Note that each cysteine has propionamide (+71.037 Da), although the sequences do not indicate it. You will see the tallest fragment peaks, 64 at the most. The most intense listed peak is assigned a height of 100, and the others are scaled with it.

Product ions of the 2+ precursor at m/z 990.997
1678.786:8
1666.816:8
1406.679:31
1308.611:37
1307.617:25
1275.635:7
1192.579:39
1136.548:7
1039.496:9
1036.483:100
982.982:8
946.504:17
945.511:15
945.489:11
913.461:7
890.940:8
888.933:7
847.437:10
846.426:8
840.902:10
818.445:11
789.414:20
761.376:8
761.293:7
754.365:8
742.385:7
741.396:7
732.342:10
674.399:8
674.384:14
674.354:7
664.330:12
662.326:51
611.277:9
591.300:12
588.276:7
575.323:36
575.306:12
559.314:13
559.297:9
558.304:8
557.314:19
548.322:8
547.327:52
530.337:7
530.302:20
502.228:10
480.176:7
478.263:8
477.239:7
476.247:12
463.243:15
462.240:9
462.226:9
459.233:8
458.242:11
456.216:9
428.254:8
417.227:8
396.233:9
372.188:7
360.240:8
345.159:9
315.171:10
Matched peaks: {"591.300": "y(5)", "662.326": "y(6)", "1036.483": "y(9)", "1192.579": "y(11)", "1307.617": "y(12)", "1406.679": "y(13)", "1666.816": "y(15)", "315.171": "b(3)", "462.240": "b(4)", "575.323": "b(5)", "674.384": "b(6)", "789.414": "b(7)", "846.426": "b(8)", "945.511": "b(9)", "1678.786": "b(15)", "588.276": "y(11)-NH3++", "888.933": "y(16)-H2O++", "557.314": "b(5)-H2O", "547.327": "a(5)", "818.445": "a(8)", "476.247": "internal SQFL", "1308.611": "y(12) isotope"}
Best match: VSQFLVDGVCTVANCVGK
Confidence: 0.99
PTMs: only the fixed ones; Formula: C85H141N23O27S2; Intensity explained: 58%; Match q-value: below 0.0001; From protein: Spartin (SPART, Q8N0X7); Neutral mass: 1979.979 Da

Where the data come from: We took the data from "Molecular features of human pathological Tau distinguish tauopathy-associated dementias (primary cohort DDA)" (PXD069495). The sample under study is from Homo sapiens. Cortex homogenised, sarkosyl-insoluble fraction isolated by ultracentrifugation, FASP trypsin digestion with acrylamide alkylation, C18 desalting; nanoElute C18 90 min gradient on timsTOF Pro in DDA-PASEF mode. Conditions of this sample: material: cerebral cortex; clinical group: chronic traumatic encephalopathy; extract: sarkosyl-insoluble fraction. Peptides were generated by digestion with trypsin. These spectra were measured on timsTOF Pro.